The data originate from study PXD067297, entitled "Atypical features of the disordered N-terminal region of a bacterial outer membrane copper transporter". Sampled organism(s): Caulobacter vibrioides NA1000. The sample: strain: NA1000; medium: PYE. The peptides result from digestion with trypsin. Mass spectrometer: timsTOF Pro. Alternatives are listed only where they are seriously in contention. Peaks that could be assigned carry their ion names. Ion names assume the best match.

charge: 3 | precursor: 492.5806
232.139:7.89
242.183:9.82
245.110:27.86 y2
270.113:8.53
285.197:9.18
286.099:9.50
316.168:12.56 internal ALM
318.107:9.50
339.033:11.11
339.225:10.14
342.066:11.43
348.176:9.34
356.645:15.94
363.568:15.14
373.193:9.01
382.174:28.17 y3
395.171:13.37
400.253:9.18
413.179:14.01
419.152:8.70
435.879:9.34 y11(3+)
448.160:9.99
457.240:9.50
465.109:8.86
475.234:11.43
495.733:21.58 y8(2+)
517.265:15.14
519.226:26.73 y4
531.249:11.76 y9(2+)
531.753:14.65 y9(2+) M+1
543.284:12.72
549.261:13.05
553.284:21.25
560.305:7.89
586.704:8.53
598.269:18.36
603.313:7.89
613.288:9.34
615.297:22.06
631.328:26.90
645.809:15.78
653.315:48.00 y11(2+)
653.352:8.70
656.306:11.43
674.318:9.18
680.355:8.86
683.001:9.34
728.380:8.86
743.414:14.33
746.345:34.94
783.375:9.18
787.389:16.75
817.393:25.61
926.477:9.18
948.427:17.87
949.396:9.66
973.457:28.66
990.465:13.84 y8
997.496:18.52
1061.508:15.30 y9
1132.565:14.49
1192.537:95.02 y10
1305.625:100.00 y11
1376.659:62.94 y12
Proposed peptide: VALMADKLDHHPE (0.99)
Mods: none
Molecular formula: C64H102N18O20S
Monoisotopic mass: 1474.7238 Da
Precursor error: -2.6 ppm
Matched intensity: 43%
Backbone bonds with an ion: 8 of 12
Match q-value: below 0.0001
Protein match: Putative pterin-4-alpha-carbinolamine dehydratase (CCNA_00245, B8GYB5)
Residues the ladder does not order: D6-D9, P12-E13